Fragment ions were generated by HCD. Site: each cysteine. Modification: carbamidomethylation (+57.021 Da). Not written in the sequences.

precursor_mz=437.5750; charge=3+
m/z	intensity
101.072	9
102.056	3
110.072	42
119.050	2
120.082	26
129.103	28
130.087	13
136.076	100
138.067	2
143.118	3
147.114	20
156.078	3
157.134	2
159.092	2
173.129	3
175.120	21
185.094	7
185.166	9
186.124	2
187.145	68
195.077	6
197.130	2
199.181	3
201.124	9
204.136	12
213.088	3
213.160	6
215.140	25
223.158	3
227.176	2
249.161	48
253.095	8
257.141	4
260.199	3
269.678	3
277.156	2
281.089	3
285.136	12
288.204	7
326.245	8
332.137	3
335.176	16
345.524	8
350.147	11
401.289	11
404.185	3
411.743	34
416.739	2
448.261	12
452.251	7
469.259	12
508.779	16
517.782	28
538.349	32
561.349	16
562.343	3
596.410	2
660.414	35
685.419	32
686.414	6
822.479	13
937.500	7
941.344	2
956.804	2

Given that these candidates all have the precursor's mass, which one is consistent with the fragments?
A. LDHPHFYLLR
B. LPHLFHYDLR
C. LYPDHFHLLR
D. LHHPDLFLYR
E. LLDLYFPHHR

Candidate C. b and y ions matched: 3 for A, 2 for B, 12 for C, 1 for D and 2 for E.

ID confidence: 99%
Peak annotations: 110.072 (imm. H), 120.082 (imm. F), 136.076 (imm. Y), 175.120 (y1), 185.094 (int PD-CO), 199.181 (int LL-CO), 213.088 (int PD), 227.176 (int LL), 249.161 (a2), 253.095 (int DH), 257.141 (int HF-CO), 269.678 (y4^2+), 277.156 (b2), 285.136 (int HF), 288.204 (y2), 345.524 (y8^3+), 350.147 (int PDH), 401.289 (y3), 411.743 (y6^2+), 469.259 (y7^2+), 508.779 (y8-H2O^2+), 517.782 (y8^2+), 538.349 (y4), 685.419 (y5), 822.479 (y6), 937.500 (y7)